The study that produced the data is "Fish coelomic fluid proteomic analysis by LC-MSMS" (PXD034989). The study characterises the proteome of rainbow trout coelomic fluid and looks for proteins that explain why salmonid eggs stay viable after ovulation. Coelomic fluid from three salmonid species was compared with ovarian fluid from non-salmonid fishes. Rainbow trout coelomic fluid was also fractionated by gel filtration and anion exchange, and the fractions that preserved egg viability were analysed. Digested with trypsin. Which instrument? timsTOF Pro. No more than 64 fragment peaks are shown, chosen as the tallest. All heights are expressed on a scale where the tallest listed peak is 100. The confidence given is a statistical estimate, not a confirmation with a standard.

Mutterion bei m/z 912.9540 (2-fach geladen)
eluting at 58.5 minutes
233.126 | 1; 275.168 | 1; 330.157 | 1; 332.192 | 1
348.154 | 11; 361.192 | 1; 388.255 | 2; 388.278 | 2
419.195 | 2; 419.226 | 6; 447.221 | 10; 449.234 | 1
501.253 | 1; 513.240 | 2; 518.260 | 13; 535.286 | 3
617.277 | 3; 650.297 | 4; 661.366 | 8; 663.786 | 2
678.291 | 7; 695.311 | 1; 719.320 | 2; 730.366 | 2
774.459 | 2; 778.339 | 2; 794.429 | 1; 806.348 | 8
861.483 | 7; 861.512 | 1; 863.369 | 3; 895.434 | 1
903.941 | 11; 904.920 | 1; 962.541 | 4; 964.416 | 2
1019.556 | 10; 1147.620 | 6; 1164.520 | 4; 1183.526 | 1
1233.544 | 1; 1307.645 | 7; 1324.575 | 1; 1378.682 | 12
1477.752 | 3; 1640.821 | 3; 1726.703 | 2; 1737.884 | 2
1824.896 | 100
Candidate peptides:
1) SPYVAC[Carbamidomethyl]QGTSLC[Carbamidomethyl]ILQK (very strong, 99%)
Mods: carbamidomethylation on C6 and carbamidomethylation on C12 | Precursor error: +1.3 ppm | Matched intensity: 89% | Neutral mass: 1823.893 Da | Stretches of unproven order: Q15-K16
Explained peaks: 275.17 -> y2, 348.15 -> b3, 388.26 -> y3, 419.23 -> a4, 447.22 -> b4, 518.26 -> b5, 650.30 -> a6, 661.37 -> y5, 678.29 -> b6, 719.32 -> internal PYVAC[Carbamidomethyl]Q, 730.37 -> y13-H2O 2+, 774.46 -> y6, 806.35 -> b7, 861.48 -> y7, 863.37 -> b8, 903.94 -> p-H2O 2+, 962.54 -> y8, 964.42 -> b9, 1019.56 -> y9, 1147.62 -> y10, 1164.52 -> b11, 1307.65 -> y11, 1324.58 -> b12, 1378.68 -> y12, 1477.75 -> y13, 1640.82 -> y14, 1737.88 -> y15, 1824.90 -> p